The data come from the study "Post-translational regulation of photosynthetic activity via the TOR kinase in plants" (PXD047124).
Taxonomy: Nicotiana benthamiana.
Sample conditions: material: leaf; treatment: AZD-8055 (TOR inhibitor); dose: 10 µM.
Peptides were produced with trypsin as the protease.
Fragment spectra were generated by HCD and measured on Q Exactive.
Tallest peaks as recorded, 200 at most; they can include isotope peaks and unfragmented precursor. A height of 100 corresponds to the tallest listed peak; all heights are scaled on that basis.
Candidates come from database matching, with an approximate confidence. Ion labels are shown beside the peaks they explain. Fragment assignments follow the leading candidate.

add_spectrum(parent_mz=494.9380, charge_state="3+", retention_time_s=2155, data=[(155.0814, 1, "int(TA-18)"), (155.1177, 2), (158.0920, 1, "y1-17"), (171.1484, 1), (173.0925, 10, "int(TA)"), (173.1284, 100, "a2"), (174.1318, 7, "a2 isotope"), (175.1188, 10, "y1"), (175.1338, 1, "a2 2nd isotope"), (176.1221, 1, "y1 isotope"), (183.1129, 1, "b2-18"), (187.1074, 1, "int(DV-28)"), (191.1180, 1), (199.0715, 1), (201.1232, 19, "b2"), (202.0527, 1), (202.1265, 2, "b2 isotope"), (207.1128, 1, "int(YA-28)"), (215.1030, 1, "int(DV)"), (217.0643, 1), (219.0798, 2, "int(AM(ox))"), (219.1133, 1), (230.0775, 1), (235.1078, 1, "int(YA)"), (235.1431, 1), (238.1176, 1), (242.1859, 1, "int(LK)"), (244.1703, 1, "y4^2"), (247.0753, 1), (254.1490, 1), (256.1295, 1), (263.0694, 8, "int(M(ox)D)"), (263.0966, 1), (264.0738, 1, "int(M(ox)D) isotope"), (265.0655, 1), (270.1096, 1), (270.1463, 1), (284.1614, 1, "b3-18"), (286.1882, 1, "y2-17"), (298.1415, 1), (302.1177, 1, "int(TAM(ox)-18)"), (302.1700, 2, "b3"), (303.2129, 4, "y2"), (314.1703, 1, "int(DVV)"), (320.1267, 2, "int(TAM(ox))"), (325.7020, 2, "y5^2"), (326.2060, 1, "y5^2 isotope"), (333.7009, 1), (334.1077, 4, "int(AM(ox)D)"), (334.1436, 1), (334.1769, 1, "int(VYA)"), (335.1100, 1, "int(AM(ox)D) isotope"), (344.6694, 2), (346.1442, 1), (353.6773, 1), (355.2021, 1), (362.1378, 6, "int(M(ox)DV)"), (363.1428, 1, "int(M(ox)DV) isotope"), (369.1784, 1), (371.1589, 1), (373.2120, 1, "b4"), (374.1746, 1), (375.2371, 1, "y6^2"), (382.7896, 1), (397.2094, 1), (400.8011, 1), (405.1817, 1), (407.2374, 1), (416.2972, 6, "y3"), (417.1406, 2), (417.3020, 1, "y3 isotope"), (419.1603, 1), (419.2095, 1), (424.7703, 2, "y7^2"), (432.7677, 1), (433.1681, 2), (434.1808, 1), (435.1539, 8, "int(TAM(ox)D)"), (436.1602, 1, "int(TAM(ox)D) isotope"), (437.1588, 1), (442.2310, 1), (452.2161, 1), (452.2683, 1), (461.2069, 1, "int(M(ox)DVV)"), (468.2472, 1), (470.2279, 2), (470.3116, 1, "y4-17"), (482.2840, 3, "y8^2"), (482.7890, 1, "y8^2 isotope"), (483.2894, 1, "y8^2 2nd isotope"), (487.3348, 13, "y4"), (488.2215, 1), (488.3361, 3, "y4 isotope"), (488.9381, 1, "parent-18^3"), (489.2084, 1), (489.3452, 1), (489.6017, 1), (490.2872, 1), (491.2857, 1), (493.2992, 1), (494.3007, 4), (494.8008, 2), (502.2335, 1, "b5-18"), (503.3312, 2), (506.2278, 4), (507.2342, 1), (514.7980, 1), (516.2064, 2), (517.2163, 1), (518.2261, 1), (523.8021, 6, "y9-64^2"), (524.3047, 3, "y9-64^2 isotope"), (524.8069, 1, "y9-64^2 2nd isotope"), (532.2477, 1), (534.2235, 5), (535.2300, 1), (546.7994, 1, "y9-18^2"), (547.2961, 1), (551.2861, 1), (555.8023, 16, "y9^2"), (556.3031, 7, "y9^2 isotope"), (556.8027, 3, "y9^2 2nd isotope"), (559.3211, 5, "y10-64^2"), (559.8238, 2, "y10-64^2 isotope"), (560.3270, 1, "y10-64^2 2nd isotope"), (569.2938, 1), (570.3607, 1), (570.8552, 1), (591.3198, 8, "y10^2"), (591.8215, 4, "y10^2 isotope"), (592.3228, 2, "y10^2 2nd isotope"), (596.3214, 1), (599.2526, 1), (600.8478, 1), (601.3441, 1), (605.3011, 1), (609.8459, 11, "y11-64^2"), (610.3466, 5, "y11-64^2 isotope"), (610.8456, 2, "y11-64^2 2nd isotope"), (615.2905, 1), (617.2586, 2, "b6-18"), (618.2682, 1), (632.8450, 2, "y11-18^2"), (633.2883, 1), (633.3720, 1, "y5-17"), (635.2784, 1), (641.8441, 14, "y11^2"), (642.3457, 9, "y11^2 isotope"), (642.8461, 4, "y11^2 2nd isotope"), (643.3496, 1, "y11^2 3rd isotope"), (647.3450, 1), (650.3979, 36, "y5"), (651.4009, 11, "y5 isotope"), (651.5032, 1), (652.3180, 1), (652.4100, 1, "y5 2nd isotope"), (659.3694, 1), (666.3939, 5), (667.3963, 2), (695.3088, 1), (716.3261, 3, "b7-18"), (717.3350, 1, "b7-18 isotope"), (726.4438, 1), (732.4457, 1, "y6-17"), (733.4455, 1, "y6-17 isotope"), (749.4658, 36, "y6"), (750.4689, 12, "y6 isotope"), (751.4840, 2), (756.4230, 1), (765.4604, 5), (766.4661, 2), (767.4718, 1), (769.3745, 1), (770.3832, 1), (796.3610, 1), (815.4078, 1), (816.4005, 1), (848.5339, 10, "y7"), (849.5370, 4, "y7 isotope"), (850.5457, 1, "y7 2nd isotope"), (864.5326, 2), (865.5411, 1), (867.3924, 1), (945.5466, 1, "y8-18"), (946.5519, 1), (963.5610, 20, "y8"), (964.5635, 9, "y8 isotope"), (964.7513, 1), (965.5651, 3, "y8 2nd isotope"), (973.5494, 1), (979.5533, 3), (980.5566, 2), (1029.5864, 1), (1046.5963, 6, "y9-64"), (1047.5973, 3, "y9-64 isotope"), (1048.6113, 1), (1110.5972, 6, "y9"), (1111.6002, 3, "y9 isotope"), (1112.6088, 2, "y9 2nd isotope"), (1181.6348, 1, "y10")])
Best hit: TVTAM(ox)DVVYALKR (confidence 99%)
PTMs: oxidation on M5; Formula: C65H111N17O20S; Calculated mass: 1481.7912 Da; Share of listed intensity explained: 82%; Bond coverage: 11 of 12; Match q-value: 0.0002; Residues the ladder does not order: T1-V2